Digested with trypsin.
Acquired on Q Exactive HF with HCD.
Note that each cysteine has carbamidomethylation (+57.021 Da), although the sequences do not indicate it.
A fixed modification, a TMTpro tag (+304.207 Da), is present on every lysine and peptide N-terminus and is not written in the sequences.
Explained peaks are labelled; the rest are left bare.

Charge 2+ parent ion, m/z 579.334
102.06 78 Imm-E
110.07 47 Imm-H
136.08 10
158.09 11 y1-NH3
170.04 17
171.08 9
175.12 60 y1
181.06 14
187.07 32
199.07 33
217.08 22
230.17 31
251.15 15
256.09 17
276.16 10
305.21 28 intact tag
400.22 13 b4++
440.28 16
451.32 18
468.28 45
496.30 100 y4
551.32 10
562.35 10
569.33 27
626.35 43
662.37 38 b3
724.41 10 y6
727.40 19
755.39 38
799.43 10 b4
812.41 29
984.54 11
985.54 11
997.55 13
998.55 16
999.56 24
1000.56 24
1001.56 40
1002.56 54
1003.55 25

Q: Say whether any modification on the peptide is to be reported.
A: No, nothing to report.

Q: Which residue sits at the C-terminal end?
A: That is arginine (R).

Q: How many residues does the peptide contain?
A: Residue count: 7.

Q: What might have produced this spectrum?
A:
1. ELDHLAR (fairly high)

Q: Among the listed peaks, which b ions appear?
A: b3 and b4.

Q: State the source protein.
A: Xylose isomerase (XYLA, Q9FKK7), residues 246 to 252; number of other genes with the same peptide: 3.

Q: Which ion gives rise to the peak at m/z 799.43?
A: Peak at m/z 799.43, assigned b4: the first 4 residues (ELDH), charge 1+.